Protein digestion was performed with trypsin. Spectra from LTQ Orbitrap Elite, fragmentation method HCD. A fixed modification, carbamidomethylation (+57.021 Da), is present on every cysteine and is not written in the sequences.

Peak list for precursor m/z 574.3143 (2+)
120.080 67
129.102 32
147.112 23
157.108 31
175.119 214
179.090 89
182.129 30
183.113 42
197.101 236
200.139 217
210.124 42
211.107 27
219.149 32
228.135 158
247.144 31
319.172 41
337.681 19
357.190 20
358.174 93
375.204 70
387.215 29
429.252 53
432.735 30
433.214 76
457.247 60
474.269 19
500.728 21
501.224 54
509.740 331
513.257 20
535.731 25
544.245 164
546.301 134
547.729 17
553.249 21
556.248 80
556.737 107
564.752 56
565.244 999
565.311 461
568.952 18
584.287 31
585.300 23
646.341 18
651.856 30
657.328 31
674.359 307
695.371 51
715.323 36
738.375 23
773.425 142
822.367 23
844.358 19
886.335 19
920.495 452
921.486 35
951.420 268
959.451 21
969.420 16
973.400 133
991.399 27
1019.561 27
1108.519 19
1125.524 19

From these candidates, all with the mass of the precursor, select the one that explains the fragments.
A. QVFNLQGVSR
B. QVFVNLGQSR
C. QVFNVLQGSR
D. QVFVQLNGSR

D, peptide QVFVQLNGSR. Per candidate, the matched b and y ions number 8 for A, 10 for B, 8 for C and 13 for D.

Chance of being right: 99%
Explained peaks: 120.080 -> F immonium, 157.108 -> y1-H2O, 175.119 -> y1, 200.139 -> a2, 210.124 -> b2-H2O, 211.107 -> b2-NH3, 219.149 -> VF-CO internal, 228.135 -> b2, 247.144 -> VF internal, 319.172 -> y3, 337.681 -> y6(2+), 357.190 -> b3-H2O, 358.174 -> b3-NH3, 375.204 -> b3, 387.215 -> y7(2+), 433.214 -> y4, 457.247 -> b4-NH3, 474.269 -> b4, 546.301 -> y5, 565.311 -> prec-H2O(2+), 585.300 -> b5-NH3, 657.328 -> y6-NH3, 674.359 -> y6, 773.425 -> y7, 920.495 -> y8, 1019.561 -> y9